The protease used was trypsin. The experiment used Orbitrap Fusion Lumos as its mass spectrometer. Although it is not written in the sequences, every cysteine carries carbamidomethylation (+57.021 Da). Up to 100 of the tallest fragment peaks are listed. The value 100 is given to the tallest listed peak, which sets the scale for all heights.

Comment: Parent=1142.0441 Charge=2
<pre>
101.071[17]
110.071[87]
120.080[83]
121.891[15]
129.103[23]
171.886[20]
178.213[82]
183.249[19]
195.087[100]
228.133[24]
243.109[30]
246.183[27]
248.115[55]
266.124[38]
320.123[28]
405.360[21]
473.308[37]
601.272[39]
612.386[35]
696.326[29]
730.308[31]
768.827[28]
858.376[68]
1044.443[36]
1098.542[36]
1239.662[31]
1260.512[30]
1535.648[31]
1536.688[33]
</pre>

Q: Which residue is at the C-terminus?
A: Residue: lysine (K).

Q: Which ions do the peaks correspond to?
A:
y2 +VK 246.183
y4 +NL 473.308
b2 +HG 195.087
b3 +A 266.124
b6 +SFT 601.272
b7 +E 730.308
b8 +Q 858.376
b9 +W 1044.443
b11 +TD 1260.512
b14 +GFA 1535.648
y1-H2O 129.103
b3-H2O 248.115
int NL 228.133
int QN 243.109
int DGF 320.123
imm. Q 101.071
imm. H 110.071
imm. F 120.080

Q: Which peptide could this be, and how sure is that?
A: HGASFTEQWTDGFAFQNLVK
Probability: 99%
Alternatives: none

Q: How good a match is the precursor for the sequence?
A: The calculated m/z is 1142.0451, so the error is -0.9 ppm.

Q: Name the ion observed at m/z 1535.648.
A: The identity of the m/z 1535.648 peak is b14: the first 14 residues (HGASFTEQWTDGFA), charge 1+.

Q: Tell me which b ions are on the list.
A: b2, b3, b6, b7, b8, b9, b11 and b14.